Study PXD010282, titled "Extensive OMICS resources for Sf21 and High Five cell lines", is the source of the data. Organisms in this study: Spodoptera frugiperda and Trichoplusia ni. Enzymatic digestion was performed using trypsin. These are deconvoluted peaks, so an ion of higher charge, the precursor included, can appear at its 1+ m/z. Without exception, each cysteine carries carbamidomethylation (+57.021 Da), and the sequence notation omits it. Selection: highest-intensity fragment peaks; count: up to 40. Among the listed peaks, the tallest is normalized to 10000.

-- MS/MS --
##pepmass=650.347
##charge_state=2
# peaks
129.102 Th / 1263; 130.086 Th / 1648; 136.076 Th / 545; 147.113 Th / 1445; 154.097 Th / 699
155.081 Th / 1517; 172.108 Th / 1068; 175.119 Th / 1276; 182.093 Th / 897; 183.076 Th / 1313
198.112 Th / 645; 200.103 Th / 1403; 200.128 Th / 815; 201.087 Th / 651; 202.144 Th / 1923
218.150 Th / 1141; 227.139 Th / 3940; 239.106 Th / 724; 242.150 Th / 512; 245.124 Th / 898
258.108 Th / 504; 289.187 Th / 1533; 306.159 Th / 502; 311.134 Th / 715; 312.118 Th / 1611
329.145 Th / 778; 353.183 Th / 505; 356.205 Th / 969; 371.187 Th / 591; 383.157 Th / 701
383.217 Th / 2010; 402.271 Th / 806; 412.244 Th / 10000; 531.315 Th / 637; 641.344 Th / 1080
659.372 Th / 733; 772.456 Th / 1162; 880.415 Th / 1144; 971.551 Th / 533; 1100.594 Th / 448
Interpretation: QAEAQLQEIAAK
ID confidence: near certain, 99%
Also possible: nothing close
Formula: C55H94N16O20; Theoretical neutral mass: 1298.6830 Da; Intensity explained: 46%; Bond coverage: 9 of 11; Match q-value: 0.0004; Observed mass: 1298.679 Da; Residues the ladder does not order: Q1-A2, A4-Q5
Peak labels:
y1: 147.11
y2: 218.15
y3: 289.19
y4: 402.27
y5: 531.32
y6: 659.37
y7: 772.46
y9: 971.55
y10: 1100.59
b2: 200.10
b3: 329.15
y1-18: 129.10
y1-17: 130.09
b2-18: 182.09
b2-17: 183.08
b3-18: 311.13
b3-17: 312.12
b4-17: 383.16
b8-18: 880.42
a2: 172.11
parent-18^2+: 641.34
int. AE: 201.09
int. QL: 242.15
int. QE: 258.11